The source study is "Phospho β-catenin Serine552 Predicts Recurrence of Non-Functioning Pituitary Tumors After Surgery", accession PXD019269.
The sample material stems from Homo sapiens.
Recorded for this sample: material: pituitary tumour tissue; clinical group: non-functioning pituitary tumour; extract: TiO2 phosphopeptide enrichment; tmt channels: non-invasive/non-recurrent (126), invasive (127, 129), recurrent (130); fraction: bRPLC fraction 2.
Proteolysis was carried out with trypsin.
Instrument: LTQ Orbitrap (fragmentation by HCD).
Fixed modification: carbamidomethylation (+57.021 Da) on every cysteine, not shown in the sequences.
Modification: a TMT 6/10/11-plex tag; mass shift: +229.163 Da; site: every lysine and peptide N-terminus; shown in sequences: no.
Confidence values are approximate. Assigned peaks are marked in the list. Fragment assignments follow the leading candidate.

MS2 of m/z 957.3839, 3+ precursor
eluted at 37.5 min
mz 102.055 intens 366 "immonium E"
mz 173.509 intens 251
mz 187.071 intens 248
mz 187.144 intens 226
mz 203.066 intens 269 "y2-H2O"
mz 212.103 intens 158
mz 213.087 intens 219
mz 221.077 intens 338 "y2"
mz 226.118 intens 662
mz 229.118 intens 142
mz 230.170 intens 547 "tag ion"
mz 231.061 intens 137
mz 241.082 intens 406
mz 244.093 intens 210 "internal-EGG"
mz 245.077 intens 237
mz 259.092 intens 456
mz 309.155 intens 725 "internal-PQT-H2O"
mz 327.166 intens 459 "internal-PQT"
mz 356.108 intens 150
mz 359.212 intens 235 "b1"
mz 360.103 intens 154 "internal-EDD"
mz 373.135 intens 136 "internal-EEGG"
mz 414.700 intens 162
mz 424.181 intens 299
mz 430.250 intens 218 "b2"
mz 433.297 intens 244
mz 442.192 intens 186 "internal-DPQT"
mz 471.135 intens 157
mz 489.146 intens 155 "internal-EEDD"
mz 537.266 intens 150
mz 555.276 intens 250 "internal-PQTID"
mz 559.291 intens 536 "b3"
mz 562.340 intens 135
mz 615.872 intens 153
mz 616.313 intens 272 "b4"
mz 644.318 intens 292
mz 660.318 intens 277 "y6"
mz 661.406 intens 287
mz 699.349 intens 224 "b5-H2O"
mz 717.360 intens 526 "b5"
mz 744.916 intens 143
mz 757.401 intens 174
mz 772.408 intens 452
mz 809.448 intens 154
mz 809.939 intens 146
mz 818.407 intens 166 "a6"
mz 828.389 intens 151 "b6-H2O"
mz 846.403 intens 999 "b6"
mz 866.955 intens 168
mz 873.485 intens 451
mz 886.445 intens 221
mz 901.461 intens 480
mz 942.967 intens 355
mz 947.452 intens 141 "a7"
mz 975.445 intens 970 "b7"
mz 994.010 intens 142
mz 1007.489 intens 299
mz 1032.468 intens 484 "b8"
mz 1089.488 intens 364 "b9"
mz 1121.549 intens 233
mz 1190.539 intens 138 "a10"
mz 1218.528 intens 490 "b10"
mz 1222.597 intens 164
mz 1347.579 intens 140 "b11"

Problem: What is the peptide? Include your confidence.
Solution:
* EAEGTEEGGEEEDDEEMDPQTIDS, confident, 99%